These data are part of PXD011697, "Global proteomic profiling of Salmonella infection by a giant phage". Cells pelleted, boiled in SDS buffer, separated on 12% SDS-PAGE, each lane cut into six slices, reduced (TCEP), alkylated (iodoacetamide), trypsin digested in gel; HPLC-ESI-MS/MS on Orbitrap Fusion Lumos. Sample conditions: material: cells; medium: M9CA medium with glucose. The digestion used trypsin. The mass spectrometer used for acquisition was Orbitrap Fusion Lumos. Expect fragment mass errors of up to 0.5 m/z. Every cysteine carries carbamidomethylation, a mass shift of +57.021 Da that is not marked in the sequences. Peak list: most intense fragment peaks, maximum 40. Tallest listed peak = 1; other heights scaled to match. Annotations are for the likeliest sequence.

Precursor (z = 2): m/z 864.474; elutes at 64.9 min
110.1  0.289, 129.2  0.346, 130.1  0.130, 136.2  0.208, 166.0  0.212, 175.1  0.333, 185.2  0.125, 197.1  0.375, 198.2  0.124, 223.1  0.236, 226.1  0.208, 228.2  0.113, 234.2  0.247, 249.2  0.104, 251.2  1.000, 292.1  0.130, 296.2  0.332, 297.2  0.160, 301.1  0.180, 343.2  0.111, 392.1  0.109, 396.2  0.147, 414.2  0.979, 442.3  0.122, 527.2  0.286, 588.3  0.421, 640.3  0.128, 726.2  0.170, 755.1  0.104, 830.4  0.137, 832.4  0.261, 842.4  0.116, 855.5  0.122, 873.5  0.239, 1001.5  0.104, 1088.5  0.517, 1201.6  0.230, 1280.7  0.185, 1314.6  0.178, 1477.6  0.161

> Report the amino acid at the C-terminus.
R (arginine).

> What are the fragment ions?
110.1 -> immonium H; 136.2 -> immonium Y; 175.1 -> y1; 223.1 -> a2; 251.2 -> b2; 396.2 -> b3-H2O; 414.2 -> b3; 527.2 -> b4; 588.3 -> y5; 640.3 -> b5; 873.5 -> y8; 1001.5 -> y9; 1088.5 -> y10; 1201.6 -> y11; 1314.6 -> y12; 1477.6 -> y13

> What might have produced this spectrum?
* LHYLLSQGLDTQAIR, confident, 99%